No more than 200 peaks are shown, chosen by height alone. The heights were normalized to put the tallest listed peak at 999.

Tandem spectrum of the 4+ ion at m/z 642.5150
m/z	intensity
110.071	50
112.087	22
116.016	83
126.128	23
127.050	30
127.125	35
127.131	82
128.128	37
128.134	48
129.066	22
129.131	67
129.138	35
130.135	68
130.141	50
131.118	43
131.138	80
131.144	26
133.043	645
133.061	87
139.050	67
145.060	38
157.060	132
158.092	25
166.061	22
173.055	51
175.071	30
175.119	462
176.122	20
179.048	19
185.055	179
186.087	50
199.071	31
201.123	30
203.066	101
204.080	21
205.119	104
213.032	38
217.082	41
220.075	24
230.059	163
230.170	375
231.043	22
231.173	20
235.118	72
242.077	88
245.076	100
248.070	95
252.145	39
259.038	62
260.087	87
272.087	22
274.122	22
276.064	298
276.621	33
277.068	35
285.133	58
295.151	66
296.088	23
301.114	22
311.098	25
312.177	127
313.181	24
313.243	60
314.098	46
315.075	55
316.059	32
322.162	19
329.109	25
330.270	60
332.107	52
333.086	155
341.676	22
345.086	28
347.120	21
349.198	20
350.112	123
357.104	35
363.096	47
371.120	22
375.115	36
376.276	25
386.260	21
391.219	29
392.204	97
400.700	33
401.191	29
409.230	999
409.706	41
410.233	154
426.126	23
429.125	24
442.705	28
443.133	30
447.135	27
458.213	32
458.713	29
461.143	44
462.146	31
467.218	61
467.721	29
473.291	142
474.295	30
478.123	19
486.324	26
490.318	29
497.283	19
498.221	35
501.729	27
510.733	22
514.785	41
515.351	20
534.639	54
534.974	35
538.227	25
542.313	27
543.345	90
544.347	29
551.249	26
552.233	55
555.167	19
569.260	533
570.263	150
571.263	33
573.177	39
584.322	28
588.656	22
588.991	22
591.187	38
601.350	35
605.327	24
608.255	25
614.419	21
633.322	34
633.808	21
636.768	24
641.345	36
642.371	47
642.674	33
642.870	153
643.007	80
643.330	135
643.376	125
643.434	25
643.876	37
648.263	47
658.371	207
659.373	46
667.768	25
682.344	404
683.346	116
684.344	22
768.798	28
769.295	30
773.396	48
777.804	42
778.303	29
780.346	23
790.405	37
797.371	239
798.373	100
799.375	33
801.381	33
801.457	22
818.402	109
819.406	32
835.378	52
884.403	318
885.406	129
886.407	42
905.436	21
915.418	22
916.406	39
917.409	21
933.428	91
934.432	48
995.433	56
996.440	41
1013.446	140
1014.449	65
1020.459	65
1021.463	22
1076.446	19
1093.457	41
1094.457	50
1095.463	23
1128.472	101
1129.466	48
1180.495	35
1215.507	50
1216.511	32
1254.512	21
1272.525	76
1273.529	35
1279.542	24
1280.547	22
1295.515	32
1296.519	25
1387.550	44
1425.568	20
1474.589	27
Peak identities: 175.119: y1+, 312.177: y2+, 409.230: y3+, 205.119: y3++, 569.260: y4+, 285.133: y4++, 682.344: y5+, 341.676: y5++, 797.371: y6+, 884.403: y7+, 442.705: y7++, 1013.446: y8+, 1128.472: y9+, 1215.507: y10+, 608.255: y10++, 1272.525: y11+, 636.768: y11++, 1387.550: y12+, 1474.589: y13+, 276.064: b2+, 333.086: b3+, 461.143: b4+, 818.402: b5+, 409.706: b5++, 933.428: b6+, 467.218: b6++, 1093.457: b7+, 1180.495: b8+, 1295.515: b9+, 648.263: b9++, 777.804: b12++, 158.092: y1-NH3+, 295.151: y2-NH3+, 391.219: y3-H2O+, 392.204: y3-NH3+, 551.249: y4-H2O+, 552.233: y4-NH3+, 276.621: y4-NH3++, 780.346: y6-NH3+, 995.433: y8-H2O+, 498.221: y8-H2O++, 1254.512: y11-H2O+, 315.075: b3-H2O+, 443.133: b4-H2O+, 801.381: b5-NH3+, 400.700: b5-H2O++, 401.191: b5-NH3++, 915.418: b6-H2O+, 916.406: b6-NH3+, 458.213: b6-H2O++, 538.227: b7-H2O++, 667.768: b10-H2O++, 768.798: b12-H2O++, 769.295: b12-NH3++, 133.043: a1+, 248.070: a2+, 790.405: a5+, 905.436: a6+, 127.050: int. GS-H2O, 145.060: int. GS, 173.055: int. DG, 175.071: int. SD-CO, 185.055: int. SD-H2O, 186.087: int. GQ, 199.071: int. ES-H2O, 203.066: int. SD, 217.082: int. ES, 235.118: int. PH, 242.077: int. SDG-H2O, 245.076: int. DE, 260.087: int. SDG, 274.122: int. LC(cam), 301.114: int. DGQ, 314.098: int. SDE-H2O, 332.107: int. SDE, 345.086: int. DC(cam)S-H2O, 347.120: int. SDGS, 363.096: int. DC(cam)S, 375.115: int. DGSD, 447.135: int. DESD, 473.291: int. K(tmt)D, 478.123: int. DC(cam)SD, 486.324: int. QK(tmt), 543.345: int. GQK(tmt), 601.350: int. QK(tmt)D, 633.322: int. K(tmt)DC(cam), 658.371: int. DGQK(tmt), 110.071: Imm-H, 112.087: Imm-R-NH3, 230.170: cleaved tag, 126.128: reporter ion, 127.125: reporter ion, 127.131: reporter ion, 128.128: reporter ion, 128.134: reporter ion, 129.131: reporter ion, 129.138: reporter ion, 130.135: reporter ion, 130.141: reporter ion, 131.138: reporter ion, 131.144: reporter ion, 176.122: y1+ isotope, 231.173: cleaved tag isotope, 277.068: b2+ isotope, 313.181: y2+ isotope, 410.233: y3+ isotope, 458.713: b6-H2O++ isotope, 467.721: b6++ isotope, 474.295: int. K(tmt)D isotope, 544.347: int. GQK(tmt) isotope, 570.263: y4+ isotope, 571.263: y4+ 2nd isotope, 659.373: int. DGQK(tmt) isotope, 683.346: y5+ isotope, 684.344: y5+ 2nd isotope, 778.303: b12++ isotope, 798.373: y6+ isotope, 799.375: y6+ 2nd isotope, 819.406: b5+ isotope, 885.406: y7+ isotope, 886.407: y7+ 2nd isotope, 917.409: b6-NH3+ isotope, 934.432: b6+ isotope, 996.440: y8-H2O+ isotope, 1014.449: y8+ isotope, 1094.457: b7+ isotope, 1095.463: b7+ 2nd isotope, 1129.466: y9+ isotope, 1216.511: y10+ isotope, 1273.529: y11+ isotope, 1296.519: b9+ isotope
Proposed sequence: C(cam)DGQK(tmt)DC(cam)SDGSDESDLC(cam)PHR
Chance of being right: 99%
Mods: carbamidomethylation on C1, a TMT 6/10/11-plex tag on K5, carbamidomethylation on C7 and carbamidomethylation on C17
Theoretical neutral mass: 2566.0322 Da
Bond coverage: 18 of 19
Source protein: Low-density lipoprotein receptor-related protein 2 (Lrp2, A2ARV4)
Measured neutral mass: 2566.031 Da

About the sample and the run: Species of origin: Mus musculus. Sample conditions: strain: C57BL/6N; sex: male and female mixed in TMT set. Proteins were subjected to digestion with trypsin. These are HCD spectra acquired on Orbitrap Exploris 240.